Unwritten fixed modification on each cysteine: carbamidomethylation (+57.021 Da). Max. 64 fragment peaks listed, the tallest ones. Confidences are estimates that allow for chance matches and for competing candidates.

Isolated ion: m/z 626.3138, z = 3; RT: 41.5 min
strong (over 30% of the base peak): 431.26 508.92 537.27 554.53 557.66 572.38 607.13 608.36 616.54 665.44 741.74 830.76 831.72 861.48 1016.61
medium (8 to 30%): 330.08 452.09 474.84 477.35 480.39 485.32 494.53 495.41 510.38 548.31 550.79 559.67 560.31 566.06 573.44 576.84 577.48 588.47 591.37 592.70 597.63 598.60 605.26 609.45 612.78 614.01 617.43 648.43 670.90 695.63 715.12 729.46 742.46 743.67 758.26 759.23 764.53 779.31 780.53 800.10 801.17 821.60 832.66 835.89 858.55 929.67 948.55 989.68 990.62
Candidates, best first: {"GKALDMLEASPVQGFDAK": 0.99}
PTMs: none
Monoisotopic mass: 1875.9400 Da
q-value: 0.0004
From protein: Malate dehydrogenase (mdh, P49814)
Taxon: Bacillus subtilis
Observed mass: 1875.920 Da
Order taken from the database: G1-D5, F15-D16, A17-K18
Assigned peaks: 480.39 y4, 537.27 y5, 665.44 y6, 764.53 y7, 861.48 y8, 948.55 y9, 474.84 y9++, 510.38 y10++, 485.32 b5, 616.54 b6, 729.46 b7, 858.55 b8, 1016.61 b10, 508.92 b10++, 557.66 b11++, 607.13 b12++, 670.90 b13++, 830.76 b16++, 648.43 y6-NH3, 821.60 b16-H2O++, 617.43 b6 iso1

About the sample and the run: The material is from Bacillus subtilis subsp. subtilis str. 168. The sample was digested using trypsin. The data were collected using CID fragmentation. Fragments were measured at unit resolution, so match them within 0.5 m/z.